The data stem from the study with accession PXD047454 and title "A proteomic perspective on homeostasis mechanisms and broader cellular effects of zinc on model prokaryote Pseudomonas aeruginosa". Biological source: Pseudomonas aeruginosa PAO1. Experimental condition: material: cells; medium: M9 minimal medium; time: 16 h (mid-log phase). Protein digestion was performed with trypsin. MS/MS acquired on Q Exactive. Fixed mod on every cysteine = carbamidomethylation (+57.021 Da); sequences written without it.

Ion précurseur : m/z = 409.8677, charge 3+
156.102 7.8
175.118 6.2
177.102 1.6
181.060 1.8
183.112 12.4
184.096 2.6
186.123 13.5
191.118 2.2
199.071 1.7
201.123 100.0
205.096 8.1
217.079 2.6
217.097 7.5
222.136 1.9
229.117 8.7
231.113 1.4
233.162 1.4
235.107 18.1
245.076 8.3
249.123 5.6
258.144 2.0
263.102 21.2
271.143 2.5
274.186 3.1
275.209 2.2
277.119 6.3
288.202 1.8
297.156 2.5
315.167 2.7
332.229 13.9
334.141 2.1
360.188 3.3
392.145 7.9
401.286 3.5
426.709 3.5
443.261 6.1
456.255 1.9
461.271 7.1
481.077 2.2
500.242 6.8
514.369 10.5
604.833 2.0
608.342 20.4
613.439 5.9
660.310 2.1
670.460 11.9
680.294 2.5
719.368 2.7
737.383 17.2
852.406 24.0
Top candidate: DLFDEFEGKK - 99%
Mods: none
Chemical formula: C56H82N12O19
Precursor error: -0.5 ppm
Explained intensity: 74%
Bond coverage: 7 of 9
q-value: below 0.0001
From protein: 2-oxoglutarate dehydrogenase E1 component (sucA, Q9I3D3)
Residues whose order the peaks leave open: D1-L2
Interpreted peaks:
ion	m/z
y2	275.209
y3	332.229
y4	461.271
y5	608.342
y6	737.383
y7	852.406
y7^2	426.709
y8^2	500.242
b2	229.117
y4-18	443.261
y4-18^2	222.136
y6-18	719.368
y6-18^2	360.188
a2	201.123
GK internal	186.123
DE-28 internal	217.079
FD-28 internal	235.107
DE internal	245.076
EF-28 internal	249.123
FD internal	263.102
EF internal	277.119
EGK-18 internal	297.156
EGK internal	315.167
FEG internal	334.141
FDE internal	392.145